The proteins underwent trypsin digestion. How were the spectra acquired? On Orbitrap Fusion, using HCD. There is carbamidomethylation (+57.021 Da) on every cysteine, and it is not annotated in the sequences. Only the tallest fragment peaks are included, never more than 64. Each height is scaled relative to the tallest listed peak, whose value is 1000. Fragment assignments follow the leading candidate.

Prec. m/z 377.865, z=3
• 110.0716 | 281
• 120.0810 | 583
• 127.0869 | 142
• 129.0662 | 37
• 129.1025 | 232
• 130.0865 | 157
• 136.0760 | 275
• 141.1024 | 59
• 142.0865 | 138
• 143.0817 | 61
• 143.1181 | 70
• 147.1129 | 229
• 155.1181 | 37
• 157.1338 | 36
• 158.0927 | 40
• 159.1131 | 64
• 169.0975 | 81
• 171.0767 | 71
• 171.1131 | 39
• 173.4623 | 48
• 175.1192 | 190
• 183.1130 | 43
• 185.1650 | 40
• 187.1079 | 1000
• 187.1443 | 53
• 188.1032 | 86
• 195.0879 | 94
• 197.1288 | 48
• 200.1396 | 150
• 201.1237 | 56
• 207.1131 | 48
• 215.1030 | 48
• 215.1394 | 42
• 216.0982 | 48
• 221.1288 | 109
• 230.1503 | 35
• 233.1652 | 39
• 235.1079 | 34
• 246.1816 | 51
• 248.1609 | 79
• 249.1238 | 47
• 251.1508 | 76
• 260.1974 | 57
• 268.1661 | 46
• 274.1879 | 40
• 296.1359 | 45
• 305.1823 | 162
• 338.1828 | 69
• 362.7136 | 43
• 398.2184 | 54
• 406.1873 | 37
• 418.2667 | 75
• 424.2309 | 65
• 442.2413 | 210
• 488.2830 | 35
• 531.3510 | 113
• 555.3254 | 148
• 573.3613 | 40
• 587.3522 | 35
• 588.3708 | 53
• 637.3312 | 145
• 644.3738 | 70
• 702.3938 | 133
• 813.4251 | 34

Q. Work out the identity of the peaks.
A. 147.1129 y1 +K | 248.1609 y2 +T | 305.1823 y3 +G | 442.2413 y4 +H | 555.3254 y5 +I | 702.3938 y6 +F | 215.1030 b2 +DV | 129.1025 y1-H2O | 130.0865 y1-NH3 | 230.1503 y2-H2O | 424.2309 y4-H2O | 187.1079 a2 | 188.1032 internal NT-CO | 195.0879 internal HG | 216.0982 internal NT | 221.1288 internal TF-CO | 249.1238 internal TF | 251.1508 internal IH | 296.1359 internal HGT | 398.2184 internal FIH | 110.0716 imm. H | 120.0810 imm. F

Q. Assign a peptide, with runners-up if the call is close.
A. DVNTFIHGTK
ID confidence: 0.99

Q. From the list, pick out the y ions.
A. y1, y2, y3, y4, y5 and y6.

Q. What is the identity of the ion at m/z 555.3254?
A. At m/z 555.3254: y5, corresponding to the last 5 residues (IHGTK), charge 1+.

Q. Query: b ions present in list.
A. b2.

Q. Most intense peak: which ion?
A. The peak at m/z 187.1079 belongs to a2, i.e. the first 2 residues (DV), charge 1+, minus CO.